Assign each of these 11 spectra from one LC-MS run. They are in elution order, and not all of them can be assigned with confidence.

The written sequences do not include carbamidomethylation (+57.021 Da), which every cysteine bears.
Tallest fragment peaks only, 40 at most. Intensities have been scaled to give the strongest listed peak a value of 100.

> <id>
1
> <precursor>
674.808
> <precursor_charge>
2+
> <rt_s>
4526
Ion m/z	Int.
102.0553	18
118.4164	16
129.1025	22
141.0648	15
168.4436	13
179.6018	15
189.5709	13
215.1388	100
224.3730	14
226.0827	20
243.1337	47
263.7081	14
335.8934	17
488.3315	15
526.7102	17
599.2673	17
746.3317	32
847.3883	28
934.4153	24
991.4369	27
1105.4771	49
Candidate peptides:
1. LENGSTFDSSYK as its M+1 isotope (confidence 99%)
Formula: C58H86N14O23
Share of listed intensity explained: 68%
Protein match: peptidylprolyl isomerase (LOC112287365, A0A2K1L6P4)
Protein's organism: Physcomitrium patens
Annotated peaks: 102.0553 -> immonium E; 129.1025 -> y1-H2O; 215.1388 -> a2; 243.1337 -> b2; 599.2673 -> y5; 746.3317 -> y6; 847.3883 -> y7; 934.4153 -> y8; 991.4369 -> y9; 1105.4771 -> y10

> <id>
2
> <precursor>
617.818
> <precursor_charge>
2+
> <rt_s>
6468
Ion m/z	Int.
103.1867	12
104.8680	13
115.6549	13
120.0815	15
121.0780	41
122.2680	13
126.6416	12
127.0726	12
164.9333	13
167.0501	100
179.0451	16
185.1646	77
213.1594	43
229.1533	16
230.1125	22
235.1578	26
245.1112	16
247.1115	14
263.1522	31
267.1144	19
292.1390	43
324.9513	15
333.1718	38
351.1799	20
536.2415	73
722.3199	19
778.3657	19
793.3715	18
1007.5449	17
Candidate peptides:
1. LVTGAAWPGHPE (confidence 85%)
Formula: C57H83N15O16
Share of listed intensity explained: 37%
Protein match: DJ-1/PfpI domain-containing protein (LOC112287601, A9T0G4)
Protein's organism: Physcomitrium patens
Annotated peaks: 185.1646 -> a2; 213.1594 -> b2; 230.1125 -> int(TGA); 245.1112 -> y2; 292.1390 -> int(PGH); 536.2415 -> y5; 722.3199 -> y6

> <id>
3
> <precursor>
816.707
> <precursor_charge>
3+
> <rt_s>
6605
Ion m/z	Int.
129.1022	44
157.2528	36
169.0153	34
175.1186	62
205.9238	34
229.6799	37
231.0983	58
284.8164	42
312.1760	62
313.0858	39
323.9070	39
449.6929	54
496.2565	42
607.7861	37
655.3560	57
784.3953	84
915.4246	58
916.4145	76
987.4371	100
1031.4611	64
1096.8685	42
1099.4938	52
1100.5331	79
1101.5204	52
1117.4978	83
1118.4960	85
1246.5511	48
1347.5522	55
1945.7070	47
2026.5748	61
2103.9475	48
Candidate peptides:
1. KGDIGDENSALTESDMEETLHR as its M+1 isotope (confidence 90%)
Formula: C98H159N29O42S
Share of listed intensity explained: 56%
Annotated peaks: 175.1186 -> y1; 231.0983 -> int(TE); 312.1760 -> y2; 449.6929 -> b9-H2O^2; 655.3560 -> y5; 784.3953 -> y6; 915.4246 -> y7; 916.4145 -> b9; 987.4371 -> b10; 1099.4938 -> y9-H2O; 1100.5331 -> b11; 1117.4978 -> y9; 1118.4960 -> y9 isotope; 1246.5511 -> y10

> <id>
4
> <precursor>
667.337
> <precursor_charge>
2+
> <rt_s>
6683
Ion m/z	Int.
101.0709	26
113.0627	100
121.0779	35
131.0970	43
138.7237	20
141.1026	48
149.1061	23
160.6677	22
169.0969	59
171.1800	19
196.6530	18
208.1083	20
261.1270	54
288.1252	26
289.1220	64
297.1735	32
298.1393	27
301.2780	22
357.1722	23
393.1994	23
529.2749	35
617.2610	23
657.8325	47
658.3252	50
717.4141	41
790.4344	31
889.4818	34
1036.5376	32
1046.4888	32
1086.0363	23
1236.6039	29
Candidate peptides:
1. PAEFGDPTSAITK (confidence 75%)
Annotated peaks: 141.1026 -> a2; 169.0969 -> b2; 298.1393 -> b3; 617.2610 -> b6; 658.3252 -> prec-H2O^2; 717.4141 -> y7; 1036.5376 -> y10; 1236.6039 -> y12

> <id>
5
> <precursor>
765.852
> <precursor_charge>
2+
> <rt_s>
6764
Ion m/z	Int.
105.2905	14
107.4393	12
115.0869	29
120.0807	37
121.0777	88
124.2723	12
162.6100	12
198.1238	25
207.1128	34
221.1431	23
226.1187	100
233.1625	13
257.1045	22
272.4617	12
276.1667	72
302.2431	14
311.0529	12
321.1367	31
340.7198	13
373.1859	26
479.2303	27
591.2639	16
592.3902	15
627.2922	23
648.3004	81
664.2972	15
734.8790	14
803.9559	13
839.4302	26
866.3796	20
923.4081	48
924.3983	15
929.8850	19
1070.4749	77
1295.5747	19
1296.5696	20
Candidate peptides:
1. SFPQFGTTGDTDTR as its M+1 isotope (confidence 80%)
Annotated peaks: 120.0807 -> immonium F; 198.1238 -> int(PQ-CO); 207.1128 -> a2; 226.1187 -> int(PQ); 276.1667 -> y2; 373.1859 -> y3-H2O; 591.2639 -> y11-NH3^2; 648.3004 -> y12^2; 664.2972 -> b6; 866.3796 -> y8; 923.4081 -> b9; 1070.4749 -> y10; 1295.5747 -> y12; 1296.5696 -> y12 isotope

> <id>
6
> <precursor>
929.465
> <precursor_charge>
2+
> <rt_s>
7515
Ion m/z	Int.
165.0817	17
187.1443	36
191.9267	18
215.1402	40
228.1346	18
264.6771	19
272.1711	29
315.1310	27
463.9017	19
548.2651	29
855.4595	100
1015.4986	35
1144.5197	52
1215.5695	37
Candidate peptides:
1. TIAENLAECPPLSEGQK as its M+1 isotope (confidence 90%)
Formula: C78H129N21O29S
Share of listed intensity explained: 78%
Protein match: dihydroxy-acid dehydratase (LOC112288744, A0A2K1JV99)
Protein's organism: Physcomitrium patens
Annotated peaks: 187.1443 -> a2; 215.1402 -> b2; 228.1346 -> int(NL); 315.1310 -> int(AEN); 548.2651 -> y5; 855.4595 -> y8; 1015.4986 -> y9; 1144.5197 -> y10; 1215.5695 -> y11

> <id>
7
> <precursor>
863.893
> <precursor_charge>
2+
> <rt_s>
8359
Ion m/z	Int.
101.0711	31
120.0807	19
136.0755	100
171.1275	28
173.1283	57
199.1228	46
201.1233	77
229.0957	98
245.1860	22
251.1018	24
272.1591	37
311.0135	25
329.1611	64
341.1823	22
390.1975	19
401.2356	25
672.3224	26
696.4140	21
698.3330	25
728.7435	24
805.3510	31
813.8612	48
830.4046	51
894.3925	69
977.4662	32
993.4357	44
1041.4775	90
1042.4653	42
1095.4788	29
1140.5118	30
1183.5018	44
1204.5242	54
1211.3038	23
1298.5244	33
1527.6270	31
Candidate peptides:
1. SLASYYFGSEEAM[Oxidation]VR as its M+1 isotope (confidence 90%)
Formula: C76H112N18O26S
Share of listed intensity explained: 32%
Annotated peaks: 120.0807 -> immonium F; 136.0755 -> immonium Y; 173.1283 -> a2; 201.1233 -> b2; 272.1591 -> b3; 341.1823 -> b4-H2O; 894.3925 -> y8; 977.4662 -> y9-CH4SO; 1204.5242 -> y10

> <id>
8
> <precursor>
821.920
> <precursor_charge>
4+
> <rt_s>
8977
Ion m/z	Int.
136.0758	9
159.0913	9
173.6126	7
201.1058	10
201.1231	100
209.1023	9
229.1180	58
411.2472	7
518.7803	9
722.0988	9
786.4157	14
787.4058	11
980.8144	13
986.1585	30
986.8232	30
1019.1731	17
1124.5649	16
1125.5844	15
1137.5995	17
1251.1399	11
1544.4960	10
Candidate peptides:
1. DIVGQGLTDHPTTNWIQGNVTHIGNTEIPR as its M+1 isotope (confidence 60%)
Annotated peaks: 159.0913 -> immonium W; 201.1231 -> a2; 229.1180 -> b2; 518.7803 -> y9^2; 786.4157 -> y7; 986.1585 -> y27^3; 1019.1731 -> y28^3; 1137.5995 -> y10

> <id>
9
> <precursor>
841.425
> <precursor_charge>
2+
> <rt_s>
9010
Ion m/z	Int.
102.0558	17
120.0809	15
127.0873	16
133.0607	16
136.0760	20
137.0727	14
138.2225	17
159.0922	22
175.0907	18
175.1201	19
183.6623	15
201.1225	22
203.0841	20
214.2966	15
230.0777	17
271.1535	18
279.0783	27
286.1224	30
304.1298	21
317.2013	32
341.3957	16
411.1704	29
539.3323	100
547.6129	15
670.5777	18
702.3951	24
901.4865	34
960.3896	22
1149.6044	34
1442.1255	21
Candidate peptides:
1. AMTVETFAQYPPLGR as its M+1 isotope (confidence 99%)
Formula: C76H117N19O22S
Share of listed intensity explained: 53%
Protein match: Elongation factor 1-alpha (LOC112279084, A9RGD5)
Protein's organism: Physcomitrium patens
Annotated peaks: 102.0558 -> immonium E; 120.0809 -> immonium F; 136.0760 -> immonium Y; 175.0907 -> a2; 175.1201 -> y1; 201.1225 -> int(TV); 203.0841 -> b2; 286.1224 -> b3-H2O; 304.1298 -> b3; 539.3323 -> y5; 702.3951 -> y6; 901.4865 -> y8; 1149.6044 -> y10

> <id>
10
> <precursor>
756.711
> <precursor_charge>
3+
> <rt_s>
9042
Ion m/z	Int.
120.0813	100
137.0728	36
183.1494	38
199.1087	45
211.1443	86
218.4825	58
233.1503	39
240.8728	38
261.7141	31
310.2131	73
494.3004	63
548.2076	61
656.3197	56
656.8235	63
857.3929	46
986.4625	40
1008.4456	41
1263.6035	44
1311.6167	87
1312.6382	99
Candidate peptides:
1. M[Oxidation]DEGVPLVVPEVNADAMSHIK as its M+1 isotope (confidence 60%)
Annotated peaks: 548.2076 -> b5; 656.3197 -> y12^2; 656.8235 -> y12^2 isotope; 857.3929 -> b8; 986.4625 -> y9; 1263.6035 -> b12-H2O; 1311.6167 -> y12

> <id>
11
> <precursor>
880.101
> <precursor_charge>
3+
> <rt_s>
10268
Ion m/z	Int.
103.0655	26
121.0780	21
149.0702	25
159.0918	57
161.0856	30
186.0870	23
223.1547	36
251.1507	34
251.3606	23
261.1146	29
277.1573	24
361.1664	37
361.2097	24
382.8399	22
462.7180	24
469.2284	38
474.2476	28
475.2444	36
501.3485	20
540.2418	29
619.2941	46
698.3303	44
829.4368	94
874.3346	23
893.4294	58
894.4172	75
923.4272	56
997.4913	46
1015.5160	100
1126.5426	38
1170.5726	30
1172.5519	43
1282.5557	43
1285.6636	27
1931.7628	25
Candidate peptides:
1. HIWLDEESSANLVQWPIEEVDK as its M+1 isotope (confidence 90%)
Formula: C119H177N29O39
Share of listed intensity explained: 53%
Protein match: Beta-fructofuranosidase (LOC112283601, A0A2K1KFF0)
Protein's organism: Physcomitrium patens
Annotated peaks: 159.0918 -> immonium W; 186.0870 -> int(AN); 223.1547 -> a2; 251.1507 -> b2; 361.2097 -> y3; 469.2284 -> int(PIEE); 540.2418 -> b9-H2O^2; 619.2941 -> y5; 698.3303 -> b12^2; 829.4368 -> y7; 923.4272 -> b7; 997.4913 -> y8-H2O; 1015.5160 -> y8; 1126.5426 -> y9-NH3; 1282.5557 -> b11

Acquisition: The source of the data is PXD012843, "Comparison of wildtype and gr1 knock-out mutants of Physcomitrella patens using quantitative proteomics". The sample was taken from Physcomitrium patens. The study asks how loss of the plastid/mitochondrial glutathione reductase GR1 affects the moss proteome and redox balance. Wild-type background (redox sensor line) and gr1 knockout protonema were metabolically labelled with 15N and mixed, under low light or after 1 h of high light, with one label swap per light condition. Recorded for this sample: material: protonema; treatment: high light; time: 1 h; mixed genotypes: wild type background (plastid roGFP2 sensor line) and gr1 knockout. Proteolysis was carried out with trypsin. Which instrument and fragmentation? Q Exactive and HCD.